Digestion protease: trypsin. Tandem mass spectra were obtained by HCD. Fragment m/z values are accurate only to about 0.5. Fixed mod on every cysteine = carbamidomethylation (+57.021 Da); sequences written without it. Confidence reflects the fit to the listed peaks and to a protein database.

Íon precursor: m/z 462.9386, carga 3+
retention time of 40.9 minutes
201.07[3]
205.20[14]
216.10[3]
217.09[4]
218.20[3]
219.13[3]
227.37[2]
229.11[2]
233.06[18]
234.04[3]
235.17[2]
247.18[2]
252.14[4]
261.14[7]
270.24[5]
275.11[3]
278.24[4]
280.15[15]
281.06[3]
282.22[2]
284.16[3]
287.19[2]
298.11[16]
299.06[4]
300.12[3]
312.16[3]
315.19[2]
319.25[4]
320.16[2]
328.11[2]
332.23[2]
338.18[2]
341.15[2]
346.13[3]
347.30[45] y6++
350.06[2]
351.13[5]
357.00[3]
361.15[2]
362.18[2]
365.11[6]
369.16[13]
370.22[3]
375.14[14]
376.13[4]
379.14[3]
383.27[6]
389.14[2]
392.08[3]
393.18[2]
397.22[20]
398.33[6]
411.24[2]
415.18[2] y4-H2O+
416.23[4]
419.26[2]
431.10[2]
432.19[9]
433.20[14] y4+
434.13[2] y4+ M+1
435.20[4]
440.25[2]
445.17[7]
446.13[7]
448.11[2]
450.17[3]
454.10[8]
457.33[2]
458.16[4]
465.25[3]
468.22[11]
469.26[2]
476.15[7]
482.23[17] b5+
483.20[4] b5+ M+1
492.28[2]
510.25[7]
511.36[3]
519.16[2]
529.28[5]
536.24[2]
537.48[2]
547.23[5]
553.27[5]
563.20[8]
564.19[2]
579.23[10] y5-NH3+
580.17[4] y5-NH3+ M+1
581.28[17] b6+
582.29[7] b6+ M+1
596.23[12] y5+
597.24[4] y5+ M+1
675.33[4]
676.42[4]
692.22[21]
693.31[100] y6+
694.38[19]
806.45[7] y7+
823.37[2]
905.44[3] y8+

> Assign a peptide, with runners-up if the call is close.
IAPTVVIPYNTAK, 99%

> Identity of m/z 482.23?
Peak at m/z 482.23, assigned b5+: the first 5 residues (IAPTV), charge 1+.

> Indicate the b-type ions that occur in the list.
b5 and b6.

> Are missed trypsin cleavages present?
No missed cleavages.